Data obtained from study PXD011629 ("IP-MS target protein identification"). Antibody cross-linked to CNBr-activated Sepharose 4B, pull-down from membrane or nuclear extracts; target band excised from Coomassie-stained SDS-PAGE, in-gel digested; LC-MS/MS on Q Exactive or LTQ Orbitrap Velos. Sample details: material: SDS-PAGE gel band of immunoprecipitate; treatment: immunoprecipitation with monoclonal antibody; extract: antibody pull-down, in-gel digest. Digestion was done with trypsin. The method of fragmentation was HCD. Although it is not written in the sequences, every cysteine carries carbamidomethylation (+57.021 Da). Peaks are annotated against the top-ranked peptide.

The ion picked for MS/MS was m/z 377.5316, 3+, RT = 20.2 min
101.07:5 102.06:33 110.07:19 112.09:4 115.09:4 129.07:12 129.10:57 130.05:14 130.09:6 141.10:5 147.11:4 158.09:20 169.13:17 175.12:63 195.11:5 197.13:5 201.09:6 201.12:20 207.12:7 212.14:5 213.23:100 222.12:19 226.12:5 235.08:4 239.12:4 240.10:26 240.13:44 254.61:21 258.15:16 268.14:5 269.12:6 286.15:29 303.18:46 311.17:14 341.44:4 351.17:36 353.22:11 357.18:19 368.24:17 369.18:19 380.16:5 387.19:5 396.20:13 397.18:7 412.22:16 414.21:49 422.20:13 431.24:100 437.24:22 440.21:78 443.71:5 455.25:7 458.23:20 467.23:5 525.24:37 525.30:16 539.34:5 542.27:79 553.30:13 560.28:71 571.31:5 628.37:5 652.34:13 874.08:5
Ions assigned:
  431.24 y3
  542.27 y4-H2O
  440.21 b4-H2O
  560.28 y4
  175.12 y1
  414.21 y3-NH3
  303.18 y2
  240.13 b2-H2O
  102.06 a1
  286.15 y2-NH3
  458.23 b4
  158.09 y1-NH3
  369.18 b3-H2O
  258.15 b2
  553.30 b5-H2O
  201.09 internal EA
  101.07 Imm-Q
  387.19 b3
  571.31 b5
  112.09 Imm-R-NH3
Possible peptides:
- EKEALEQQR 99%
Intensity explained: 52% | Bonds covered: 7 of 8 | Residues whose order the peaks leave open: E1-K2